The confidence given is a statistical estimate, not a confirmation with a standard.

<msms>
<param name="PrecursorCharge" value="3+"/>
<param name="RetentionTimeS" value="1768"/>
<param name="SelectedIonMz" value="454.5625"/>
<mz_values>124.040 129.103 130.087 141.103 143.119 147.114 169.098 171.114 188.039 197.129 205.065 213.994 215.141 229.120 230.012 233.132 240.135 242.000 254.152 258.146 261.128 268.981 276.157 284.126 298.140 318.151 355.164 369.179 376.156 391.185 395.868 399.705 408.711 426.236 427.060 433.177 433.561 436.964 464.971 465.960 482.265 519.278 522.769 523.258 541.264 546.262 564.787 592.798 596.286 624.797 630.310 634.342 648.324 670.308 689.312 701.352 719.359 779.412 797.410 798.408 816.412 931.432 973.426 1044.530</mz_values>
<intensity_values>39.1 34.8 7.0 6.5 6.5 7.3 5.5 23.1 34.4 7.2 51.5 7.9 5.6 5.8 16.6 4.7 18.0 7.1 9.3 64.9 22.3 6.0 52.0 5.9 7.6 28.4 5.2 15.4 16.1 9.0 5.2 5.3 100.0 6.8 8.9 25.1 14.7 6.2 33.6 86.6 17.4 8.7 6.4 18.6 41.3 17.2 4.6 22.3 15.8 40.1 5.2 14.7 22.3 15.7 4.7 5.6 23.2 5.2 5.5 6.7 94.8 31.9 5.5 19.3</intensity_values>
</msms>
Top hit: LGM[Oxidation]LDPAEKDEK - secure
Mods: oxidation on M3
Elemental formula: C57H96N14O22S
Calculated monoisotopic mass: 1360.6544 Da
Backbone bonds with an ion: 10 of 11
Precursor neutral mass: 1360.666 Da
Marked peaks:
y1	147.11
y2	276.16
y3	391.19
y4	519.28
y5	648.32
y6	719.36
y7	816.41
y7(2+)	408.71
y9	1044.53
y9(2+)	522.77
y10(2+)	596.29
y11(2+)	624.80
b2	171.11
b3	318.15
b5	546.26
y1-H2O	129.10
y1-NH3	130.09
y2-H2O	258.15
y5-H2O	630.31
y6-H2O	701.35
y7-H2O	798.41
y7-H2O(2+)	399.71
y11-CH4SO(2+)	592.80
b3-CH4SO	254.15
b5-CH4SO	482.27
a2	143.12
int(PA-CO)	141.10
int(PA)	169.10
int(GM[Oxidation])	205.07
int(LD)	229.12
int(M[Oxidation]L-CO)	233.13
int(M[Oxidation]L)	261.13
int(DPA)	284.13
int(PAE)	298.14
int(M[Oxidation]LD)	376.16
int(PAEK)	426.24
int(GM[Oxidation]LD)	433.18
int(PAEKD)	541.26
int(PAEKDE)	670.31

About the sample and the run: The sample was obtained from Homo sapiens. The fragmentation method was HCD.